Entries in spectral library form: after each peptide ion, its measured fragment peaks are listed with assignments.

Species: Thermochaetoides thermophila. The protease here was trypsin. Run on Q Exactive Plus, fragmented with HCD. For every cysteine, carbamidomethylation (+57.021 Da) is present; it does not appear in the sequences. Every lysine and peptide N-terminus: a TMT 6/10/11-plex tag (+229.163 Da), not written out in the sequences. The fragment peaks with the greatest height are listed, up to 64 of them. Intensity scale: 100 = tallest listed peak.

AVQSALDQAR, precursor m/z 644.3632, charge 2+
112.087	3	imm R-NH3
158.092	8	y1-NH3+
173.149	4	?
173.471	3	?
175.119	38	y1+
229.117	3	internal-LD
229.129	7	y2-NH3+
230.170	46	cleaved tag
244.092	4	internal-DQ
246.155	5	y2+
248.181	4	?
273.212	16	a1+
277.696	6	?
299.181	3	?
301.207	42	b1+
315.259	3	?
334.698	6	?
339.178	5	?
340.160	5	?
343.253	7	?
343.704	3	?
356.203	5	y3-H2O+
357.188	6	y3-NH3+
372.280	11	a2+
374.214	100	y3+
376.275	6	?
400.247	3	?
400.275	32	b2+
455.187	3	?
472.215	5	y4-NH3+
472.296	6	?
489.240	5	y4+
500.339	4	a3+
528.333	24	b3+
557.310	3	?
585.297	3	y5-NH3+
597.355	5	b4-H2O+
602.323	5	y5+
615.366	20	b4+
623.355	5	?
635.359	13	parent-H2O++
635.854	19	parent-NH3++
658.408	6	a5+
668.389	4	b5-H2O+
673.362	9	y6+
686.403	42	b5+
760.395	24	y7+
771.494	4	a6+
799.487	24	b6+
870.439	4	y8-H2O+
871.428	7	y8-NH3+
888.452	25	y8+
913.513	3	?
914.514	89	b7+
942.502	3	?
987.521	38	y9+
1042.572	15	b8+
1058.558	25	?
1113.606	11	b9+
1115.579	6	?
1129.597	12	?
1130.595	53	?
1132.604	60	?
1133.604	75	?
Confidence in the match: 99%